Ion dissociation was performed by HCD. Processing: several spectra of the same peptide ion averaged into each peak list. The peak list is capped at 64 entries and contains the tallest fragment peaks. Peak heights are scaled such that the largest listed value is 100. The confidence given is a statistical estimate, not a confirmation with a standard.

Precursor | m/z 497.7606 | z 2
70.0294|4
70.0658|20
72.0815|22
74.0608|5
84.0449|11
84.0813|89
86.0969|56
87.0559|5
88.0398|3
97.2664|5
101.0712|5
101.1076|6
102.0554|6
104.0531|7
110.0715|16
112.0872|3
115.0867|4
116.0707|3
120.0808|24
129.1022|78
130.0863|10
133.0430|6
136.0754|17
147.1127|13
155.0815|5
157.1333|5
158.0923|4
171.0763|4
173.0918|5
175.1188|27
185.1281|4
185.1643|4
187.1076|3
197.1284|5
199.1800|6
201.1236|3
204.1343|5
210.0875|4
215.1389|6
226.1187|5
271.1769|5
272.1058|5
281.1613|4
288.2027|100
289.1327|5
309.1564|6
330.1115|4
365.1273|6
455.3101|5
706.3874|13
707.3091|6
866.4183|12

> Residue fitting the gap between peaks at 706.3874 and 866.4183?
Between the peaks lies a gap of 160.0309, matching cysteine (C) with carbamidomethylation, for which the residue mass is 160.0306.

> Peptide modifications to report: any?
Yes. What should be reported: carbamidomethylation on C2.

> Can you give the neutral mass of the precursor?
Taking the proton mass 1.00728 off the m/z and then multiplying by 2 gives 993.507 Da.

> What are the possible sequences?
KC[Carbamidomethyl]GFVDIR
Match confidence: 99%

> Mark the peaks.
[(175.1188, "y1+"), (288.2027, "y2+"), (706.3874, "y6+"), (866.4183, "y7+"), (289.1327, "b2+"), (158.0923, "y1-NH3+"), (271.1769, "y2-NH3+"), (272.1058, "b2-NH3+"), (101.1076, "a1+"), (365.1273, "int. C[Carbamidomethyl]GF"), (72.0815, "immonium V"), (84.0813, "immonium K-NH3"), (86.0969, "immonium L/I"), (88.0398, "immonium D"), (112.0872, "immonium R-NH3"), (120.0808, "immonium F"), (133.0430, "immonium C(cam)")]

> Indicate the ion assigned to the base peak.
m/z 288.2027 corresponds to y2+, i.e. the last 2 residues (IR), charge 1+.

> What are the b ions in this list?
b2.